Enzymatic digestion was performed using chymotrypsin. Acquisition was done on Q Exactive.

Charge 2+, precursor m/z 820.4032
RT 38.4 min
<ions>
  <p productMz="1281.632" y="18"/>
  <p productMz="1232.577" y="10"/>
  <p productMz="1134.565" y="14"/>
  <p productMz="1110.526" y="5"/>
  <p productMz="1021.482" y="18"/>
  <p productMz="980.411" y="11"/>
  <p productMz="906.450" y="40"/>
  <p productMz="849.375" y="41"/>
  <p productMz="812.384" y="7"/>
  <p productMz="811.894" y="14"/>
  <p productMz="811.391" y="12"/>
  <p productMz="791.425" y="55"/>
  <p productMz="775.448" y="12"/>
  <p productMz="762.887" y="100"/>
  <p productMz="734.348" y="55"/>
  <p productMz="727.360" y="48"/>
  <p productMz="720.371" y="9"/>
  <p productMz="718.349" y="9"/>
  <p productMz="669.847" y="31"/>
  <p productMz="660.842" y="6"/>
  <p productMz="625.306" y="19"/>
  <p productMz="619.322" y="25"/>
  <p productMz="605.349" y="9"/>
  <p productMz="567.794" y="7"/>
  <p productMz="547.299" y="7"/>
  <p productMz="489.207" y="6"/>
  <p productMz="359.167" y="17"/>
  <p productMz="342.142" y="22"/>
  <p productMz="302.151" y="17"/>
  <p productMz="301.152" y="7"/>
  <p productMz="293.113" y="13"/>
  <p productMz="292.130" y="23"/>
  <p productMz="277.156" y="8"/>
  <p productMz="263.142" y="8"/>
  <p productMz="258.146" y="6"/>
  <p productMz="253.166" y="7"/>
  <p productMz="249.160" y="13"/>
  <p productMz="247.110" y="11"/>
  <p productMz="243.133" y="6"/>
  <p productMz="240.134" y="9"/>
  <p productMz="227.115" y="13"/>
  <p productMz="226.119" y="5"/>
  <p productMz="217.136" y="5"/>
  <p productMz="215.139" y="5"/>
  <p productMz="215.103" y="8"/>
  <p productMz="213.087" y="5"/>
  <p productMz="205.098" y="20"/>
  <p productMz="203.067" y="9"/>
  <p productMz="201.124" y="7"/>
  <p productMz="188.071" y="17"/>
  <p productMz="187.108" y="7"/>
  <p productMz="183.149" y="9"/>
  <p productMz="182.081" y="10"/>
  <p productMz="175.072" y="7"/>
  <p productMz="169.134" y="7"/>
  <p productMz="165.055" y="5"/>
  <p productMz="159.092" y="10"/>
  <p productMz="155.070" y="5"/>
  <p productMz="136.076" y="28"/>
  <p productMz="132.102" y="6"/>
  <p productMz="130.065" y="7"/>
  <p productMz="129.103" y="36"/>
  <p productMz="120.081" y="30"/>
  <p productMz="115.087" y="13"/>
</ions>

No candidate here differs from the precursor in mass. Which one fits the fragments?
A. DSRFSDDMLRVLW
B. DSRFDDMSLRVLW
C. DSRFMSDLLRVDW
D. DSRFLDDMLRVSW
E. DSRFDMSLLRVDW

Choose D, DSRFLDDMLRVSW. b and y ion matches: 8 for A, 8 for B, 9 for C, 17 for D and 9 for E.

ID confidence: 0.99
Marked peaks:
- 120.08: Imm-F
- 159.09: Imm-W
- 175.07: a2
- 187.11: int. VS
- 203.07: b2
- 205.10: y1
- 292.13: y2
- 342.14: b3-NH3
- 359.17: b3
- 489.21: b4-NH3
- 547.30: y4
- 619.32: b5
- 625.31: b10^2+
- 718.35: b12^2+
- 734.35: b6
- 762.89: y12^2+
- 791.43: y6
- 811.39: p-H2O^2+
- 811.89: p-NH3^2+
- 849.38: b7
- 906.45: y7
- 980.41: b8
- 1021.48: y8
- 1134.57: y9
- 1232.58: b10-NH3
- 1281.63: y10